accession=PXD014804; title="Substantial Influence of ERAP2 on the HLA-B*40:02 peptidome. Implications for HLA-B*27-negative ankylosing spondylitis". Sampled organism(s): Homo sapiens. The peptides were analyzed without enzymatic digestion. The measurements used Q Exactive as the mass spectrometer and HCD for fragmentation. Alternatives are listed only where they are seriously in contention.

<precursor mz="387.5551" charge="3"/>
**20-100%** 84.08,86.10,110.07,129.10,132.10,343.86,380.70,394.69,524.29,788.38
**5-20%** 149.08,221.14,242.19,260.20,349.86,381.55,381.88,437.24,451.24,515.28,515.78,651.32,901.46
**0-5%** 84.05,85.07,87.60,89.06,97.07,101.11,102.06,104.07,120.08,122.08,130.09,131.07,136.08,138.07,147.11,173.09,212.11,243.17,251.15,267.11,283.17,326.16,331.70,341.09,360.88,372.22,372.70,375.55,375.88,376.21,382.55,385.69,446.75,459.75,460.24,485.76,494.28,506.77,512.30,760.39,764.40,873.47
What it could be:
#1 HERVEHIKL	almost certain, 99%
Modifications: none
Molecular formula: C51H85N17O14
Calculated mass: 1159.6462 Da
Mass error: -2.3 ppm
Bond coverage: 7 of 8
Protein: Methylcrotonoyl-CoA carboxylase beta chain, mitochondrial (MCCC2, Q9HCC0)
Residues: 57-65
Protein's organism: Homo sapiens
Order taken from the database: V4-E5
Labelled peaks: Imm-E-H2O (84.05); Imm-K-NH3 (84.08); Imm-L/I (86.10); Imm-K (101.11); Imm-E (102.06); Imm-H (110.07); y(1) (132.10); b(3)^2+ (212.11); y(2)-H2O (242.19); y(2)-NH3 (243.17); internal HI (251.15); y(2) (260.20); b(2) (267.11); b(5)^2+ (326.16); parent-H2O^3+ (381.55); parent-NH3^3+ (381.88); b(6)-H2O^2+ (385.69); b(6)^2+ (394.69); b(7)^2+ (451.24); b(8)-NH3^2+ (506.77); y(8)^2+ (512.30); b(8)^2+ (515.28); b(8)^2+ isotope (515.78); b(5) (651.32); a(6) (760.39); b(6) (788.38); a(7) (873.47); b(7) (901.46)